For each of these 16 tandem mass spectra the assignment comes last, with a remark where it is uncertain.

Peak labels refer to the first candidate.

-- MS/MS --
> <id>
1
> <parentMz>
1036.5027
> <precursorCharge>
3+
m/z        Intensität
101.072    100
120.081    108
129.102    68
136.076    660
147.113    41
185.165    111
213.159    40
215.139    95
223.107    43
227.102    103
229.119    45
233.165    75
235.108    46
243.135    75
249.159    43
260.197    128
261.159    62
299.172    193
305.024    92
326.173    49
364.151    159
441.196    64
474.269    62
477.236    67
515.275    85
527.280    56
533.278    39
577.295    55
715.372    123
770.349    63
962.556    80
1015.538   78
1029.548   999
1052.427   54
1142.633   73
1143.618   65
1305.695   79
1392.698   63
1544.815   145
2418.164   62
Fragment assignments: -
Candidate peptides: not identified

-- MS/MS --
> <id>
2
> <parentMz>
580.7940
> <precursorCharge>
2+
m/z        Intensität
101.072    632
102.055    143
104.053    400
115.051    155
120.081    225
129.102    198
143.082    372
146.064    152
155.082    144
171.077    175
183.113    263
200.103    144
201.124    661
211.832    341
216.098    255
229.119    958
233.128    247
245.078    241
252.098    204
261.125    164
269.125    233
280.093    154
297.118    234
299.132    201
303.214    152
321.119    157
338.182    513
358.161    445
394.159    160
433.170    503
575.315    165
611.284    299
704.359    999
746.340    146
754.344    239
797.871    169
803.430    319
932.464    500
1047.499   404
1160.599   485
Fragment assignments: y2 +RK (303.214), y4 +E[+14.0157]E (575.315), y5 +E (704.359), y6 +V (803.430), y7 +E (932.464), y8 +D (1047.499), b2 +LD (229.119), b3 +E (358.161), y1-H2O (129.102), a2 (201.124), immonium E (102.055)
Candidate peptides:
1. LDEVEE[+14.0157]ERK: 0.45
2. LDEVEEE[+14.0157]RK: 0.45
3. something else: 0.10

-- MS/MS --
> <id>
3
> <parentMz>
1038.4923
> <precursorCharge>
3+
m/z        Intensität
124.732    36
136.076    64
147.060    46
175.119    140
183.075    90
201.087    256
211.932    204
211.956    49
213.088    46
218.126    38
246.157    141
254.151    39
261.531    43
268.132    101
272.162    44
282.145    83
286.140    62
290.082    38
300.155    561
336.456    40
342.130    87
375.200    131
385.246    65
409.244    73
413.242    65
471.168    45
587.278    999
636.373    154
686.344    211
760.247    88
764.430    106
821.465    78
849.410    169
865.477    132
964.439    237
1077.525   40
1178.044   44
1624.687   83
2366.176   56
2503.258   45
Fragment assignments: y1 +R (175.119), y2 +A (246.157), y3 +E (375.200), y5 +PD (587.278), y6 +V (686.344), y7 +Y (849.410), y8 +D (964.439), y9 +L (1077.525), y13 (1624.687), b2 +E[+14.0157]G (201.087), b3 +V (300.155), b4 +I (413.242), b2-H2O (183.075), b3-H2O (282.145), a3 (272.162), a4 (385.246), internal-PD (213.088), internal-C[+71.0371]D (290.082), internal-PDE (342.130), internal-IPPT (409.244), internal-PDEE (471.168), internal-PPTINI (636.373), internal-PDEEC[+71.0371]D (760.247), immonium Y (136.076)
Candidate peptides:
1. E[+14.0157]GVIPPTINIQTPDEEC[+71.0371]DLDYVPDEAR: 0.40
2. something else: 0.60

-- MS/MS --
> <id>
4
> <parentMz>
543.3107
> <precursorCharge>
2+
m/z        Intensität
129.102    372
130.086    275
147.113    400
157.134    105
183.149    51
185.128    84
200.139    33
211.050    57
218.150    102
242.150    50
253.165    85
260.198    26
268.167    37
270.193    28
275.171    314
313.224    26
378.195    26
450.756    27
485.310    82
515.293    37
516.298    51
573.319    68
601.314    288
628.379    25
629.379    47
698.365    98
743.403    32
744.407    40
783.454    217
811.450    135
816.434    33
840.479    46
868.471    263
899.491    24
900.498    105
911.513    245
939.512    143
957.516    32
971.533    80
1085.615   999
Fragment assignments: y1 +K (147.113), y2 +A (218.150), y3 +G (275.171), y5 +PI (485.310), y8 +E[+14.0157]GM (816.434), b2 +LR (270.193), b5 +E[+14.0157]GM (601.314), b6 +P (698.365), b7 +I (811.450), b8 +G (868.471), b9 +A (939.512), y1-H2O (129.102), y1-NH3 (130.086), y2-H2O (200.139), b2-NH3 (253.165), a5 (573.319), a7 (783.454), a8 (840.479), a9 (911.513), parent (1085.615), internal-IGA (242.150), internal-PIG (268.167)
Candidate peptides:
1. LRE[+14.0157]GMPIGAK: 0.85
2. something else: 0.15
Mods: methylation on E3 | Elemental formula: C47H84N14O13S | Matched intensity: 83% | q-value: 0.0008

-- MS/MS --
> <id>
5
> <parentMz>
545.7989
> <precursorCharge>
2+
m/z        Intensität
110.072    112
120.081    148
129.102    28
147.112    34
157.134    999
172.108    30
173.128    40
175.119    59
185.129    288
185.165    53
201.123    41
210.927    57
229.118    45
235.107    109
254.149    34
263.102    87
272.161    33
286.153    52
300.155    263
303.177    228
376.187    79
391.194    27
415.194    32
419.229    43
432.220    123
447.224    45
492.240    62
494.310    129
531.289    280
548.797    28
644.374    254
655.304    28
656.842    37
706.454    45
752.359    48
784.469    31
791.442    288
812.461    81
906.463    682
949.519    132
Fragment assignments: y2 +NR[+14.0157] (303.177), y3 +E (432.220), y4 +V (531.289), y5 +L (644.374), y6 +F (791.442), y7 +D (906.463), b2 +AI (185.129), b3 +D (300.155), b4 +F (447.224), y1-NH3 (172.108), y2-NH3 (286.153), y3-NH3 (415.194), a2 (157.134), a3 (272.161), a4 (419.229), internal-ID-CO (201.123), internal-ID (229.118), internal-DF-CO (235.107), internal-DF (263.102), internal-IDF (376.187), immonium F (120.081)
Candidate peptides:
1. AIDFLVENR[+14.0157]: 0.65
2. AIDFLVE[+14.0157]NR: 0.15
3. something else: 0.20

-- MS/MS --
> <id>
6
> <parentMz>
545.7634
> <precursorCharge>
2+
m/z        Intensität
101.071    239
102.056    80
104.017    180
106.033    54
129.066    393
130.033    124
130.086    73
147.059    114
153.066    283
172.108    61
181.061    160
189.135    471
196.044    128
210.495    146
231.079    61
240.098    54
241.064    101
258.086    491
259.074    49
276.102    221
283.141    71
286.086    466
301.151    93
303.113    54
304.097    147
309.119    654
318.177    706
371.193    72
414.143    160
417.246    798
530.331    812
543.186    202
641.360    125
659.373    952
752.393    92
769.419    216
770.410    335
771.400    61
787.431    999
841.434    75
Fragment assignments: y1 +R[+14.0157] (189.135), y2 +E (318.177), y3 +V (417.246), y4 +L (530.331), y5 +E (659.373), y6 +Q (787.431), b2 +EC[+71.0371] (304.097), y1-NH3 (172.108), y2-NH3 (301.151), y5-H2O (641.360), y6-H2O (769.419), y6-NH3 (770.410), b2-H2O (286.086), b3-H2O (414.143), b4-H2O (543.186), a1 (102.056), a2 (276.102), internal-C[+71.0371]Q (303.113), internal-QEL (371.193), immonium Q (101.071)
Candidate peptides:
1. EC[+71.0371]QELVER[+14.0157]: 0.40
2. something else: 0.60

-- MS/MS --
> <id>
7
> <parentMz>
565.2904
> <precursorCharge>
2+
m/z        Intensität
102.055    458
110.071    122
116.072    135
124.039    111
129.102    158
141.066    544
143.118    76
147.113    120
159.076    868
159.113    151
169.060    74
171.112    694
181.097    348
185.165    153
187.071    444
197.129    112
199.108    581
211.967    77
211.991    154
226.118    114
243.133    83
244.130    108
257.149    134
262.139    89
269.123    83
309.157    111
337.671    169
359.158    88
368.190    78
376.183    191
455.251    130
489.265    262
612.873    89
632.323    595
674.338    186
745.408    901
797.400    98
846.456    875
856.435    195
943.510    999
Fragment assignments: y1 +K (147.113), y2 +D (262.139), y3 +N (376.183), y4 +L (489.265), y5 +E[+14.0157] (632.323), y6 +L (745.408), y7 +T (846.456), y8 +P (943.510), b2 +GE (187.071), y1-H2O (129.102), y2-H2O (244.130), y3-NH3 (359.158), b2-H2O (169.060), a2 (159.076), internal-PT-CO (171.112), internal-PT-H2O (181.097), internal-PT (199.108), internal-LE[+14.0157] (257.149), internal-PTLE[+14.0157] (455.251), immonium E (102.055)
Candidate peptides:
1. GEPTLE[+14.0157]LNDK: 0.90
Mods: methylation on E6 | Elemental formula: C48H80N12O19 | Matched intensity: 74% | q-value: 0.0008

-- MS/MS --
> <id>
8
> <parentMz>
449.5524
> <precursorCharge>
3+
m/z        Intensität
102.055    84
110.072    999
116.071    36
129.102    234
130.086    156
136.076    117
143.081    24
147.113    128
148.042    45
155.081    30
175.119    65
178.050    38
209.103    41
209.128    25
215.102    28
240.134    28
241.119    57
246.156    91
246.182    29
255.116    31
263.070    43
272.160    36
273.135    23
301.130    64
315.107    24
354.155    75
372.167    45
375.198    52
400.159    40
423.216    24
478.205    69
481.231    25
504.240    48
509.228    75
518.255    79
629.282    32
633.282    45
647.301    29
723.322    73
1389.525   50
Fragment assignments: y1 +R (175.119), y2 +A (246.156), y3 +E (375.198), y4 +E (504.240), y5 +E[+14.0157] (647.301), y5-H2O (629.282), b2-H2O (240.134), b2-NH3 (241.119), a1 (102.055)
Candidate peptides:
1. EKAEEIE[+14.0157]EEAR: 0.15
2. EKAEEIEE[+14.0157]EAR: 0.10
3. EKAE[+14.0157]EIEEEAR: 0.05
4. EKAEE[+14.0157]IEEEAR: 0.05
5. something else: 0.65

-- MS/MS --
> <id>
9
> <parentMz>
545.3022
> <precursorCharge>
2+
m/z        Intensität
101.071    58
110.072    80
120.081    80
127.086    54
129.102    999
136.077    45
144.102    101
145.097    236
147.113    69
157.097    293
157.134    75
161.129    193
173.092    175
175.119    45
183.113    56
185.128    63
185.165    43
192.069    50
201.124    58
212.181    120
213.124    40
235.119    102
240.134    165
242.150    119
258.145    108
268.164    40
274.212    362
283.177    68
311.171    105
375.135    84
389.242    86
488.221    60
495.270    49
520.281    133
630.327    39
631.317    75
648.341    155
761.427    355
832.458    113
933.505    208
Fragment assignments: -
Candidate peptides: not identified

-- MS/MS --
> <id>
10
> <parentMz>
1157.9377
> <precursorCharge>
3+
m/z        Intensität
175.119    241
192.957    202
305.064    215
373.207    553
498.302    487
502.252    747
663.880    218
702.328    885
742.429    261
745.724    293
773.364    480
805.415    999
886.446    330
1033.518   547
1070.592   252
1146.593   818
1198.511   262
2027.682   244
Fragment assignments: -
Candidate peptides: no peptide assigned

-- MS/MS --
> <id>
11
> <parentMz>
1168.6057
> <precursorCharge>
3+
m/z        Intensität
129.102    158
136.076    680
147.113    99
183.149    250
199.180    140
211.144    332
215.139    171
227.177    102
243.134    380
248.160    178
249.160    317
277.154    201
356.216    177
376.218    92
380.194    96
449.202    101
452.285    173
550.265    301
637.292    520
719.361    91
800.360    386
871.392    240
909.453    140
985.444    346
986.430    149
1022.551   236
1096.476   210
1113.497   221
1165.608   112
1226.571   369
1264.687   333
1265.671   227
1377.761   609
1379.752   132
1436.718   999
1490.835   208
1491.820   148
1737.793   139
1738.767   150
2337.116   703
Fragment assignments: y1 +K (147.113), y2 +T (248.160), y3 +Q (376.218), y4 +C[+71.0371] (550.265), y5 +S (637.292), y6 +Y (800.360), y7 +A (871.392), y8 +N (985.444), y9 +Q (1113.497), y10 +L (1226.571), y12 +PL (1436.718), y15 +GDE (1737.793), b2 +LE (243.134), b3 +I (356.216), b11 (1165.608), b12 +V (1264.687), b13 +L (1377.761), b14 +I (1490.835), y1-H2O (129.102), y9-NH3 (1096.476), a2 (215.139), internal-PL-CO (183.149), internal-II-CO (199.180), internal-PL (211.144), internal-II (227.177), internal-IY-CO (249.160), internal-IY (277.154), internal-YIGD (449.202), internal-PLLQ (452.285), immonium Y (136.076)
Candidate peptides:
1. LEIIN[-17.0265]GLKEDGVLIYIGDEPLLQNAYSC[+71.0371]QTK: 0.35
2. something else: 0.65

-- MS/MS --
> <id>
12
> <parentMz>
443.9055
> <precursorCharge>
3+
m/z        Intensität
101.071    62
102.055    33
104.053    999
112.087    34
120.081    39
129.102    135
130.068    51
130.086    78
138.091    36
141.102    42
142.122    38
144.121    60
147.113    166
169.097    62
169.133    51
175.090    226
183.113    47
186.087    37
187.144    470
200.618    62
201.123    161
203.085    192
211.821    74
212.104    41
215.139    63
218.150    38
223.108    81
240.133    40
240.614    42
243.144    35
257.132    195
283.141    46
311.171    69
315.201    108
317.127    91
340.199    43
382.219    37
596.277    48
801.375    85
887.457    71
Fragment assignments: y1 +K (147.113), y2 +A (218.150), y3 +P (315.201), y8 (887.457), b2 +TI (215.139), y1-H2O (129.102), y1-NH3 (130.086), y2-NH3 (201.123), a2 (187.144), immonium E (102.055), immonium R-NH3 (112.087)
Candidate peptides:
1. TIEVSAE[+14.0157]RDPAK: 0.15
2. TIEVSAER[+14.0157]DPAK: 0.15
3. TIEVSAERD[+14.0157]PAK: 0.10
4. something else: 0.60

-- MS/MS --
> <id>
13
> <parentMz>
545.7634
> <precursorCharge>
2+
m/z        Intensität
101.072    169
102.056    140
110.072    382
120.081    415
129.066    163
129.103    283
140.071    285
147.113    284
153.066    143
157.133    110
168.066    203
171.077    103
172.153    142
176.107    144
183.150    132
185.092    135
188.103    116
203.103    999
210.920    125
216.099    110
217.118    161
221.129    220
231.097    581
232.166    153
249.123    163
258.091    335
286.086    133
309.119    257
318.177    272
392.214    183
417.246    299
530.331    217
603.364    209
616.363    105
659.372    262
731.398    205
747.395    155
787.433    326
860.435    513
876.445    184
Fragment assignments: y1 +K (147.113), y6 (616.363), y7 +D (731.398), y8 +E (860.435), b2 +TE (231.097), y1-H2O (129.103), a2 (203.103), immonium E (102.056)
Candidate peptides:
1. TEEDAAE[+14.0157]LAK: 0.25
2. something else: 0.75

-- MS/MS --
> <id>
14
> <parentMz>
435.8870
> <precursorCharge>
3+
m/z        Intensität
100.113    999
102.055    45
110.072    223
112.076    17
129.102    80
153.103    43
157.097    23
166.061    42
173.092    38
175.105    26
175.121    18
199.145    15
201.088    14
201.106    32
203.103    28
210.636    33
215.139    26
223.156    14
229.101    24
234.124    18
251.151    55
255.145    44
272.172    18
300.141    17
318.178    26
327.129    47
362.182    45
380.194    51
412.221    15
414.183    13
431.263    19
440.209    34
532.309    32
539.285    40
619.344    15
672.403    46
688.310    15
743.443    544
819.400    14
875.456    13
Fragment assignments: y1 +R (175.121), y2 +E[+14.0157] (318.178), y3 +I (431.263), y4 +T (532.309), y5 +S (619.344), y8 +ANA (875.456), b2 +TT (203.103)
Candidate peptides:
1. TTPMANASTIE[+14.0157]R: 0.40
2. something else: 0.60

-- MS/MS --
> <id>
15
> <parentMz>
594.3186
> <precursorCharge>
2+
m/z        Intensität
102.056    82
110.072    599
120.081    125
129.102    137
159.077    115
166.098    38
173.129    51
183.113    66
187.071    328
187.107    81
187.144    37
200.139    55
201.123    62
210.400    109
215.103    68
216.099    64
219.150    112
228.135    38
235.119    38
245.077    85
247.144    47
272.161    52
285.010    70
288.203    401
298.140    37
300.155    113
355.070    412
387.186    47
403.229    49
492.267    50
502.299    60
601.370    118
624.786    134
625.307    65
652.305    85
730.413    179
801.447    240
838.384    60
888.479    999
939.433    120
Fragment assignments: -
Candidate peptides: unknown

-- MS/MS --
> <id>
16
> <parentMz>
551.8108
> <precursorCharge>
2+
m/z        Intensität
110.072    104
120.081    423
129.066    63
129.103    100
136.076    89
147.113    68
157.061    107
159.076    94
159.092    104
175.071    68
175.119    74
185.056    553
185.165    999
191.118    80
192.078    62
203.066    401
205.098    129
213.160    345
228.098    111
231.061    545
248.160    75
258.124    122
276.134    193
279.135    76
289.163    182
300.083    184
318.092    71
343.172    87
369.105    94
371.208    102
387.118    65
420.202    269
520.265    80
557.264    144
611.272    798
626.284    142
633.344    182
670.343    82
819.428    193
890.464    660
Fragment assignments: y1 +K (147.113), y2 +T (248.160), y4 +E[+14.0157]E (520.265), y5 +L (633.344), y6 +W (819.428), y7 +A (890.464), b2 +VI (213.160), y1-H2O (129.103), a2 (185.165), internal-IAW (371.208), immonium W (159.092)
Candidate peptides:
1. VIAWLE[+14.0157]ETK: 0.45
2. VIAWLEE[+14.0157]TK: 0.45

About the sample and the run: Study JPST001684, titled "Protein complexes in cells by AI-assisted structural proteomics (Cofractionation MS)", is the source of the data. The sample was obtained from Bacillus subtilis subsp. subtilis str. 168. Peptides were generated by digestion with trypsin. Instrument = Q Exactive.